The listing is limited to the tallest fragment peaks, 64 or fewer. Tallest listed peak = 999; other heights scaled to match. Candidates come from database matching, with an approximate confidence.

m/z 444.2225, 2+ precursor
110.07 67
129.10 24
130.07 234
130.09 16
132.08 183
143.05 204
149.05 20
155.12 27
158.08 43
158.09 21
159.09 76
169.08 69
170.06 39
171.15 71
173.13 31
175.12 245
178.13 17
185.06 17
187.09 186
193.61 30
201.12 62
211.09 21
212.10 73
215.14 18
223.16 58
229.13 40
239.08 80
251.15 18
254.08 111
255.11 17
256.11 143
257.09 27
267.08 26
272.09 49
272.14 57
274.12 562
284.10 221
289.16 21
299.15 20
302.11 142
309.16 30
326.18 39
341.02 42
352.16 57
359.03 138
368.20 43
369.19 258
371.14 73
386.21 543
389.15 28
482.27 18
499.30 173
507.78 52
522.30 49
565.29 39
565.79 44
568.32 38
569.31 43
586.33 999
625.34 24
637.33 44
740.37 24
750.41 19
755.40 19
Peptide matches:
- N[+0.9840]WSLPNR (very high, 99%)
Modified residues: deamidation on N1
Calculated mass: 886.4297 Da
Precursor mass error: +0.8 ppm
Share of listed intensity explained: 60%
Order not shown by the fragments: N1-W2
Assigned peaks: 158.09 = y1-17, 159.09 = imm W, 173.13 = internal SL-28, 175.12 = y1, 201.12 = internal SL, 212.10 = internal PN, 272.14 = y2-17, 274.12 = a2, 284.10 = b2-18, 289.16 = y2, 302.11 = b2, 368.20 = y3-18, 369.19 = y3-17, 371.14 = b3-18, 386.21 = y3, 389.15 = b3, 482.27 = y4-17, 499.30 = y4, 568.32 = y5-18, 569.31 = y5-17, 586.33 = y5

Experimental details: The sample was prepared from Homo sapiens. Proteins were digested with trypsin. Fragmentation mode: HCD.